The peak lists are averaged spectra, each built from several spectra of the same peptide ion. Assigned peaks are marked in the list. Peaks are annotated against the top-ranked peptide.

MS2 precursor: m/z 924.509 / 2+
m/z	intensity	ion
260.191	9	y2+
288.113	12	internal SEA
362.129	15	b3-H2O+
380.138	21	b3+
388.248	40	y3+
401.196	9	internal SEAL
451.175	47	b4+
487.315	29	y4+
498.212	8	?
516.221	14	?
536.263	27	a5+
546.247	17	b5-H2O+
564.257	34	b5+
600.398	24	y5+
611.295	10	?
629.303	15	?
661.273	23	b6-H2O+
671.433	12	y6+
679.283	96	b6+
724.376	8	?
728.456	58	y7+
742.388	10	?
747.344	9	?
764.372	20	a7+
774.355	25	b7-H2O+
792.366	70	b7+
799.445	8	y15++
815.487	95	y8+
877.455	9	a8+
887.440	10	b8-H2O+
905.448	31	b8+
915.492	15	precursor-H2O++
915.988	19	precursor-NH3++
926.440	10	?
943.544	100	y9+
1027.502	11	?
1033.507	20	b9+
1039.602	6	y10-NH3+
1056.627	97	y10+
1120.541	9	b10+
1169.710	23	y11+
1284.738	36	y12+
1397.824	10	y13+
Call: YSEALDILQSGALVQLK (0.99)
Modified residues: none | Elemental formula: C83H138N20O27 | Theoretical neutral mass: 1847.0040 Da | Explained intensity: 92% | Bond coverage: 14 of 16 | Stretches of unproven order: Y1-S2, L16-K17

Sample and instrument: Species of origin: Zea mays. The peptide ions were fragmented by CID.